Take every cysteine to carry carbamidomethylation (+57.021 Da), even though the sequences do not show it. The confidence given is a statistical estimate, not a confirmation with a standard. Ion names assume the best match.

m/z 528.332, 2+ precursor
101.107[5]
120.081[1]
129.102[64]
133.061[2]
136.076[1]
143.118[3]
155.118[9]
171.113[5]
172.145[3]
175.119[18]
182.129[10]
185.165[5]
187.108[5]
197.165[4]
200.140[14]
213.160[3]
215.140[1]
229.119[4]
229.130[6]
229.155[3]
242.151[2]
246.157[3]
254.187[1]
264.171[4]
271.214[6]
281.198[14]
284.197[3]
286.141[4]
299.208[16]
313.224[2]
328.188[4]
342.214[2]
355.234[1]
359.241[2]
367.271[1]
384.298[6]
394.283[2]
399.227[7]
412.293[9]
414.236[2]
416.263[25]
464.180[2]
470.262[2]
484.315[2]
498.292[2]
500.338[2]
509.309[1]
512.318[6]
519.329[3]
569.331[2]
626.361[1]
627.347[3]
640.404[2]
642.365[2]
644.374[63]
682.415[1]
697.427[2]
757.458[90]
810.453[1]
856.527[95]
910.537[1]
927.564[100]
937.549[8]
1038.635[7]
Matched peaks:
927.564 → y9
856.527 → y8
757.458 → y7
644.374 → y6
416.263 → y4
175.119 → y1
299.208 → b3
200.140 → b2
281.198 → b3-H2O
182.129 → b2-H2O
412.293 → b4
399.227 → int AVLD
271.214 → a3
384.298 → a4
512.318 → y5-NH3
229.130 → y2-NH3
101.107 → a1
185.165 → int VL-CO
171.113 → int AV
328.188 → int VLD
229.119 → int LD
286.141 → int DIG
143.118 → int AV-CO
246.157 → y2
627.347 → y6-NH3
519.329 → prec-H2O++
172.145 → a2
213.160 → int VL
284.197 → int AVL
359.241 → y3
342.214 → y3-NH3
242.151 → int GLA
394.283 → b4-H2O
640.404 → b6
697.427 → b7
355.234 → int IGLA
910.537 → y9-NH3
509.309 → b5-H2O
626.361 → y6-H2O
Call: KAVLDIGLAR, probability 0.99
Mods: none; Theoretical neutral mass: 1054.6499 Da; Share of listed intensity explained: 80%; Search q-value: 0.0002; Protein match: Large ribosomal subunit protein uL18 (rpl-5, P49405); Residues whose order the peaks leave open: D5-I6

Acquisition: The material is from Caenorhabditis elegans. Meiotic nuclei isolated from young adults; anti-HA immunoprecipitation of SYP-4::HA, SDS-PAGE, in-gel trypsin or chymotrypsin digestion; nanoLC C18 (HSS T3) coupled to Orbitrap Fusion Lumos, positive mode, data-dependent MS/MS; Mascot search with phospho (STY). Sample conditions: strain: syp-4::ha(ie29); gfp::cosa-1(meIs8); genotype: HA-tagged SYP-4, GFP-tagged COSA-1; material: meiotic nuclei from germline; time: young adult (48 hours after L1); medium: peptone-enriched nematode growth medium with E. coli OP50; treatment: bait: anti-HA antibody (SYP-4::HA); extract: anti-HA immunoprecipitation, in-gel digestion. The enzyme used for digestion was chymotrypsin.